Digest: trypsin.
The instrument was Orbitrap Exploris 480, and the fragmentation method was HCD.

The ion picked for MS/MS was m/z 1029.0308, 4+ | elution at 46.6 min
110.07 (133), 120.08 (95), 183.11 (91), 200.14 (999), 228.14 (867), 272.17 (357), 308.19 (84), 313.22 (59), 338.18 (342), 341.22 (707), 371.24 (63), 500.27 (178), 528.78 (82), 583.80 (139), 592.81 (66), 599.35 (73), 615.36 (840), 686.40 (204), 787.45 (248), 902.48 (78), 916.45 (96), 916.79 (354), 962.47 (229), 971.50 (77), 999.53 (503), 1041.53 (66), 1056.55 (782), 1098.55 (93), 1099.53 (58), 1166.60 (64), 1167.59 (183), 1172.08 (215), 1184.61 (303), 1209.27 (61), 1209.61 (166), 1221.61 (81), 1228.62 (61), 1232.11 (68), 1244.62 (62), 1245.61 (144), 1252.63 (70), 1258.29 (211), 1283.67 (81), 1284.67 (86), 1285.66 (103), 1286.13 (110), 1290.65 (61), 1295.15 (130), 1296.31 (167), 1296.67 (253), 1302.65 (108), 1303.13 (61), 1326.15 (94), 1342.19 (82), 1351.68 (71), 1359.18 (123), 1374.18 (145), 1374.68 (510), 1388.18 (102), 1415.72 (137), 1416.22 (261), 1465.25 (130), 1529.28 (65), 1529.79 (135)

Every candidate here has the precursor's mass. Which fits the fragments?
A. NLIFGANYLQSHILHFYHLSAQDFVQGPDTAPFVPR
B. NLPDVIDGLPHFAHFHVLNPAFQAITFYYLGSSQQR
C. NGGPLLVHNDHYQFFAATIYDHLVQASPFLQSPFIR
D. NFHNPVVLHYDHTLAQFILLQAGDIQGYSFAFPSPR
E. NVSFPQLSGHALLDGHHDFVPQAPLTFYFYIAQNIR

Select A (NLIFGANYLQSHILHFYHLSAQDFVQGPDTAPFVPR). Compare the matched b and y ions: 26 for A, 2 for B, 1 for C, 3 for D and 1 for E.

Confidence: near certain, 99%
Matched peaks: 200.14 (a2) | 228.14 (b2) | 615.36 (y5) | 1056.55 (y10) | 341.22 (b3) | 999.53 (y9) | 272.17 (y2) | 338.18 (int SHI) | 1184.61 (y11) | 1416.22 (b24^2+ 13C) | 787.45 (y7) | 1258.29 (y33^3+) | 686.40 (y6) | 1167.59 (y11-NH3) | 500.27 (y9^2+) | 1209.61 (y32^3+ 13C) | 583.80 (y11-H2O^2+) | 1415.72 (b24^2+) | 1529.79 (b26^2+ 13C) | 110.07 (Imm-H) | 1465.25 (b25^2+) | 916.45 (y17^2+) | 120.08 (Imm-F) | 1284.67 (b22^2+) | 308.19 (y5^2+) | 1342.19 (b23^2+) | 528.78 (y10^2+) | 1283.67 (y12) | 902.48 (y8) | 592.81 (y11^2+) | 1041.53 (y19^2+) | 1529.28 (b26^2+) | 1166.60 (y30^3+) | 371.24 (y3) | 1209.27 (y32^3+) | 313.22 (a3)